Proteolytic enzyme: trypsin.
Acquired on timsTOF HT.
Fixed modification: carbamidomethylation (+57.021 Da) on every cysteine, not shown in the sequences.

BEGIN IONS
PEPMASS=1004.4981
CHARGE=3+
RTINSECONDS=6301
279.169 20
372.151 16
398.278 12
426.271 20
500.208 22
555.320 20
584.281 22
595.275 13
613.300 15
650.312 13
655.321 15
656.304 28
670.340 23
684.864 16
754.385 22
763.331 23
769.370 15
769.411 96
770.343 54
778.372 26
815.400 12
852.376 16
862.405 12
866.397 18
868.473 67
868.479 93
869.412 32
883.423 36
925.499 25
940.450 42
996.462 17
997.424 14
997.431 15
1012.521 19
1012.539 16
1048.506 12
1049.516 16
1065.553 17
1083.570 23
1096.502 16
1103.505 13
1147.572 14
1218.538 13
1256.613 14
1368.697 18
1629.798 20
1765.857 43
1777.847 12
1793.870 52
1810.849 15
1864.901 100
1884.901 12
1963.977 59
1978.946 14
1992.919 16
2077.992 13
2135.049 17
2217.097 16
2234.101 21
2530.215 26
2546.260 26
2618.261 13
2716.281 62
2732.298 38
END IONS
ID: GLALAEDVVGSAGDLFDYAVNGVQNAADLF (prob. 99%)
Mods: none | Calculated monoisotopic mass: 3010.4560 Da | Mass error: +5.5 ppm | Explained intensity: 53% | Bond coverage: 18 of 29 | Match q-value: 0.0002
Assignments: y2 at 279.17, y6 at 650.31, y7 at 778.37, y10 at 1048.51, y11 at 1147.57, b5 at 426.27, b6 at 555.32, b7 at 670.34, b8 at 769.41, b9 at 868.48, b10 at 925.50, b11 at 1012.54, b12 at 1083.57, b15 at 1368.70, b18 at 1793.87, b19 at 1864.90, b20 at 1963.98, b21 at 2077.99, b22 at 2135.05, b23 at 2234.10, b27 at 2618.26, b12-H2O at 1065.55, b23-NH3 at 2217.10, b26-NH3 at 2530.22, b28-NH3 at 2716.28, a5 at 398.28, a18 at 1765.86, int NAAD at 372.15